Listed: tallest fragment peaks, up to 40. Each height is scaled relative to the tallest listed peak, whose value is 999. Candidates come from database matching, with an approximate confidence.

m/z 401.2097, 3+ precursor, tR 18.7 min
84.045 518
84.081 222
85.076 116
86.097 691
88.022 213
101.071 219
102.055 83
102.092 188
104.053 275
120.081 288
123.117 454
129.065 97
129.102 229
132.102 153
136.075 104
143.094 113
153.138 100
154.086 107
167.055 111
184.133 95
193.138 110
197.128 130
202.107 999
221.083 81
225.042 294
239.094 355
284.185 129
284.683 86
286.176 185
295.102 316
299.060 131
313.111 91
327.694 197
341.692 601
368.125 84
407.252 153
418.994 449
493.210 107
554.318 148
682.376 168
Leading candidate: RLHFQMEQI (confident, 98%)
Elemental formula: C53H84N16O14S
Mass error: -0.1 ppm
Explained intensity: 36%
Cleavages seen: 4 of 8
From protein: Interferon-induced GTP-binding protein Mx1 (MX1, P20591)
Residues: 522-530
Species: Homo sapiens
Assigned peaks: {"132.102": "y1", "407.252": "b3", "554.318": "b4", "682.376": "b5", "341.692": "b5++", "84.045": "imm. E-H2O", "86.097": "imm. L/I", "101.071": "imm. Q", "102.055": "imm. E", "104.053": "imm. M", "120.081": "imm. F"}

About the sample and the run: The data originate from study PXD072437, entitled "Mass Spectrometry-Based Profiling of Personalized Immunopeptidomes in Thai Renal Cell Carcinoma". Sample organism: Homo sapiens. Experimental condition: material: kidney tumour tissue; clinical group: renal cell carcinoma; extract: HLA class I immunopeptides (W6/32 immunoprecipitation); fraction: 5. There was no protease digestion in this experiment. The instrument was Q Exactive HF.